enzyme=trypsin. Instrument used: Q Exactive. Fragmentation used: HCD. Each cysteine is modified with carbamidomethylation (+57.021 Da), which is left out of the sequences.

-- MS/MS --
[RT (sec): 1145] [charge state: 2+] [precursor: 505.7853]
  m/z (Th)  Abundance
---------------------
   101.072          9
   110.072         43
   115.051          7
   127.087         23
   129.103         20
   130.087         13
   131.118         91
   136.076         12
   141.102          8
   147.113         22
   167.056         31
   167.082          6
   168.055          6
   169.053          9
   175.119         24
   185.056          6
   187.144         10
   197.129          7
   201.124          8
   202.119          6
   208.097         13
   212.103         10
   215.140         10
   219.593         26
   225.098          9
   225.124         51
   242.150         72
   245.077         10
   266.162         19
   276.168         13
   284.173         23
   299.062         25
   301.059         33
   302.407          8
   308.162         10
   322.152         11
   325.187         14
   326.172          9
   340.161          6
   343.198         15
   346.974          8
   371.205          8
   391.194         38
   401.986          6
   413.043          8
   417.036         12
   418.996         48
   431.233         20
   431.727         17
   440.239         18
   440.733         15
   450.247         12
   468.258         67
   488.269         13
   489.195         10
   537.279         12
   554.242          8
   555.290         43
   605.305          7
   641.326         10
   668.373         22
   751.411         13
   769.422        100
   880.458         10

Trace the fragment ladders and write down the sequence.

The neutral mass of the precursor (m/z 505.7853, 2+) is 1009.556 Da.

Here is the y series, read from the C-terminus and starting from water plus a proton (19.018):
y1 147.113: +128.095 = K
y2 284.173: +137.060 = H
y3 371.205: +87.032 = S
y4 468.258: +97.053 = P
y5 555.290: +87.032 = S
y6 668.373: +113.083 = L/I
y7 769.422: +101.049 = T
Spacing between the final y ion and MH+: 241.14 = possibly L/I + Q

b series from the N-terminal end, starting value H+ (1.007):
b2 242.150: +241.143 = possibly L/I + Q
b3 343.198: +101.048 = T

Together the steps give <241.143>TLSPSHK, with each open stretch written as its mass. L is written for L/I.

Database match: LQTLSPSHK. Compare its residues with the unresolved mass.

LQ weighs 241.143, for the gap of 241.143.
The whole peptide comes to 1009.556 Da, against 1009.556 measured.

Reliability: 0.99
Labelled peaks: 769.422: y7, 242.150: b2, 468.258: y4, 225.124: b2-NH3, 110.072: imm H, 555.290: y5, 284.173: y2, 147.113: y1, 668.373: y6, 129.103: y1-H2O, 266.162: y2-H2O, 440.239: y8-H2O 2+, 343.198: b3, 440.733: y8-NH3 2+, 325.187: b3-H2O, 751.411: y7-H2O, 130.087: y1-NH3, 537.279: y5-H2O, 450.247: y4-H2O, 322.152: int(PSH), 187.144: int(TL-CO), 215.140: int(TL), 880.458: y8-NH3, 326.172: b3-NH3, 225.098: int(SH), 101.072: imm Q, 371.205: y3, 201.124: int(LS), 197.129: int(TL-H2O)